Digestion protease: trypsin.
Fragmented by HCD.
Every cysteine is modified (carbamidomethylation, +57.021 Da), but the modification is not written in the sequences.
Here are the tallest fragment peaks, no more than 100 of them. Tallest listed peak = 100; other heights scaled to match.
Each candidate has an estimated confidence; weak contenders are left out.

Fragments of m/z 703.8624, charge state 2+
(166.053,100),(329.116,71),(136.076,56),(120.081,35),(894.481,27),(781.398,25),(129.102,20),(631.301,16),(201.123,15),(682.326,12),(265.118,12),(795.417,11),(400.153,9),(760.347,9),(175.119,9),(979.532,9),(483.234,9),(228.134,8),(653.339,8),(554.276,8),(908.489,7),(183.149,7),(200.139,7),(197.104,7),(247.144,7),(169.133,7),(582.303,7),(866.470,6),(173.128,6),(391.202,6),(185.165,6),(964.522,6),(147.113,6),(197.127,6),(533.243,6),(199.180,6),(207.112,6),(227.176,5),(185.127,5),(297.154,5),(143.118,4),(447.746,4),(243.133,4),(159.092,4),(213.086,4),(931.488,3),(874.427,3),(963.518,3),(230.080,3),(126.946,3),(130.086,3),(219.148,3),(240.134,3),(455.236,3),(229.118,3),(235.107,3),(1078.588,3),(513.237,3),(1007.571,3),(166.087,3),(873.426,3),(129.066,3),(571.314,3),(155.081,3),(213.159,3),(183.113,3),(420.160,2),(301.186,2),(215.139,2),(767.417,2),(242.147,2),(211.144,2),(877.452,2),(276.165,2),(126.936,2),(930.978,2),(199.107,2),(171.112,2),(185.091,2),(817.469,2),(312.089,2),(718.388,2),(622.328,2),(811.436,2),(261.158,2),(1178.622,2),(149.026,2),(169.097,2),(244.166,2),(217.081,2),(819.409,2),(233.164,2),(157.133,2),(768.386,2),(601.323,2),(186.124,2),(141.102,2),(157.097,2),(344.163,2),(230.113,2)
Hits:
1) VPAAGWAQILAYM[Oxidation] [0.99]
PTMs: oxidation on M13
Molecular formula: C66H99N15O17S
Explained intensity: 52%
Cleavages seen: 8 of 12
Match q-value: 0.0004
Measured neutral mass: 1405.710 Da
Residues whose order the peaks leave open: V1-P2, A3-W6
Peaks accounted for: 166.05 y1, 329.12 y2, 400.15 y3, 513.24 y4, 197.13 b2, 582.30 b6, 653.34 b7, 781.40 b8, 894.48 b9, 1007.57 b10, 265.12 y2-CH4SO, 877.45 b9-NH3, 169.13 a2, 129.07 internal AG, 141.10 internal PA-CO, 157.13 internal LA-CO, 169.10 internal PA, 185.13 internal LA, 199.18 internal IL-CO, 207.11 internal AY-CO, 227.18 internal IL, 235.11 internal AY, 240.13 internal PAA, 242.15 internal QI, 297.15 internal PAAG, 483.23 internal PAAGW, 136.08 imm. Y, 159.09 imm. W